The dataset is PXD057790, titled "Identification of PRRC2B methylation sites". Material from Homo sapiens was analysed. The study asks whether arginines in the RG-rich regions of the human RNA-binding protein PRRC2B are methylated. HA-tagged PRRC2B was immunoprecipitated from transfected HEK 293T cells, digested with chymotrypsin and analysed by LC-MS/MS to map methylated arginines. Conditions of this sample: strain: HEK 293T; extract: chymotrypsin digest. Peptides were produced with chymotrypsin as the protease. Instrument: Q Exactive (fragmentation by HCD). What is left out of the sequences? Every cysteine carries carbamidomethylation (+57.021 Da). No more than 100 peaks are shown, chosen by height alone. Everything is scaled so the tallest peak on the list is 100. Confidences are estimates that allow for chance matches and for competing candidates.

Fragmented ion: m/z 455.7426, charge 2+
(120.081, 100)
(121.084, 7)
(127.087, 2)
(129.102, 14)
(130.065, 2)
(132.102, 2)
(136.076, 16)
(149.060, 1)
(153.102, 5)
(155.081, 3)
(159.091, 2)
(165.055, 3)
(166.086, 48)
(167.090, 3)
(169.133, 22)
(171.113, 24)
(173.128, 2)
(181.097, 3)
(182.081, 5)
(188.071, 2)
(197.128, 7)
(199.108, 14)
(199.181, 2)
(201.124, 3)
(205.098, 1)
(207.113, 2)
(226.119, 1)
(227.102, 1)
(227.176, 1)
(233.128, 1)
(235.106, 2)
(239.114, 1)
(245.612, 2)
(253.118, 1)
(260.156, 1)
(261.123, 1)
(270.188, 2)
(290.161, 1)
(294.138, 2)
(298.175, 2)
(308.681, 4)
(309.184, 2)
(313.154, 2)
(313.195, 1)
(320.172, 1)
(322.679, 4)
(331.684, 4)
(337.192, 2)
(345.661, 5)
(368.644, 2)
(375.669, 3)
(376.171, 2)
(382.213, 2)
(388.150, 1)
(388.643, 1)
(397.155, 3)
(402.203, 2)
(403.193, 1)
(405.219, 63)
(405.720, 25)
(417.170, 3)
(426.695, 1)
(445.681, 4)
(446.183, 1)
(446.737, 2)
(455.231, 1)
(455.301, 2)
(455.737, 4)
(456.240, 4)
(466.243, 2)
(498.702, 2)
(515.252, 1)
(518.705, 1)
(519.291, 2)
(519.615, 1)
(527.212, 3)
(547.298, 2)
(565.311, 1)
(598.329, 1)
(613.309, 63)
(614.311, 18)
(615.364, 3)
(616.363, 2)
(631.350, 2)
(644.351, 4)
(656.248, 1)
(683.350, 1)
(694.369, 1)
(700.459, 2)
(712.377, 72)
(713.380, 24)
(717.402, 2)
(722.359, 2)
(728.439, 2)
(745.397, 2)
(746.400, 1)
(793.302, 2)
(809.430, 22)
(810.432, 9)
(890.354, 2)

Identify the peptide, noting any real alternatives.
TPVGRSFF (99%)

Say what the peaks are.
imm. F: 120.081
y6: 712.377
y5: 613.309
y7 2+: 405.219
y1: 166.086
y7 2+ M+1: 405.720
y6 M+1: 713.380
a2: 171.113
y7: 809.430
PV-CO internal: 169.133
y5 M+1: 614.311
b2: 199.108
y7 M+1: 810.432
PV internal: 197.128
imm. F M+1: 121.084
PVGRSF internal: 644.351
y1 M+1: 167.090
b2-H2O: 181.097
b3: 298.175
precursor-H2O 2+: 446.737
a7: 717.402
b7: 745.397
y2: 313.154
SF internal: 235.106
SF-CO internal: 207.113
b7 M+1: 746.400
y6-H2O: 694.369
b6: 598.329

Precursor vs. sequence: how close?
The m/z calculates to 455.7427, so the error is -0.2 ppm.

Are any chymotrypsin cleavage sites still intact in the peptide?
No cut occurred after F7, so the count is 1.

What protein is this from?
Protein argonaute-4 (AGO4, Q9HCK5), residues 165 to 172 (other genes whose proteins hold it: 3).

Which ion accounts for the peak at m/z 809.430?
m/z 809.430 is assigned as y7, that is, the last 7 residues (PVGRSFF), charge 1+.